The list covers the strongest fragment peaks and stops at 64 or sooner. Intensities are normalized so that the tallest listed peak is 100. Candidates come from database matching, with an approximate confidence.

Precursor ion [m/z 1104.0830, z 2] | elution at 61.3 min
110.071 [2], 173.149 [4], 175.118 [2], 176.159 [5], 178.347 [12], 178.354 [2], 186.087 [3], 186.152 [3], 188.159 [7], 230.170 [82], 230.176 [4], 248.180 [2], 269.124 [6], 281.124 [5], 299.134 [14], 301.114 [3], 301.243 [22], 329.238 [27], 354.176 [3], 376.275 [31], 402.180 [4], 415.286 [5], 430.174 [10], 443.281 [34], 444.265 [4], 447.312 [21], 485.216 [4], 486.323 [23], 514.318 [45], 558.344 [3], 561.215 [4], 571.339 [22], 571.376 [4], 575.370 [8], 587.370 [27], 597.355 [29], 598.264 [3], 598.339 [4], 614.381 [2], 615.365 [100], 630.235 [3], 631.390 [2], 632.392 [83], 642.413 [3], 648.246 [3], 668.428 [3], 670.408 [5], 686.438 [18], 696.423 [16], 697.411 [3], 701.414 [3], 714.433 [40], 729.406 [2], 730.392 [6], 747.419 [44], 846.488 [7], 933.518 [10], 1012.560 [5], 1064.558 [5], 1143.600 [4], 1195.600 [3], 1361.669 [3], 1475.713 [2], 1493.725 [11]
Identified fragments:
y1: 376.275
y2: 447.312
y3: 575.370
y4: 632.392
y5: 747.419
y6: 846.488
y7: 933.518
y8: 1064.558
y9: 1195.600
y12: 1493.725
b1: 329.238
b2: 443.281
b3: 514.318
b4: 615.365
b5: 714.433
b8: 1012.560
b9: 1143.600
b11: 1361.669
y3-NH3: 558.344
y4-H2O: 614.381
y5-NH3: 730.392
y12-H2O: 1475.713
b4-H2O: 597.355
b4-NH3: 598.339
b5-H2O: 696.423
b5-NH3: 697.411
a1: 301.243
a2: 415.286
a3: 486.323
a4: 587.370
a5: 686.438
int(NA): 186.087
int(PSN-H2O): 281.124
int(PSN): 299.134
int(N(deam)GQ): 301.114
int(PSNM): 430.174
int(PSNMM): 561.215
int(PSNMMS): 648.246
cleaved tag: 230.170
First choice: (tmt)-VNATVPSNMMSVN(deam)GQAK(tmt)
Reliability: 99%
Could also be: none
Mods: a TMT 6/10/11-plex tag on the N-terminus, deamidation on N13 and a TMT 6/10/11-plex tag on K17 | Chemical formula: C87[13C]8H161N23[15N]2O30S2 | Calculated mass: 2206.1492 Da | Error: +1.0 ppm | Bond coverage: 14 of 16 | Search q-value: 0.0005 | Source protein: Golgi resident protein GCP60 (ACBD3, Q9H3P7) | Location: 323-339 | Protein's organism: Homo sapiens

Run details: The study covers Homo sapiens and Mus musculus. Recorded for this sample: material: patient-derived xenograft tumor; clinical group: ER-positive breast cancer; fraction: 05. Digestion: trypsin. Measured on LTQ Orbitrap (HCD).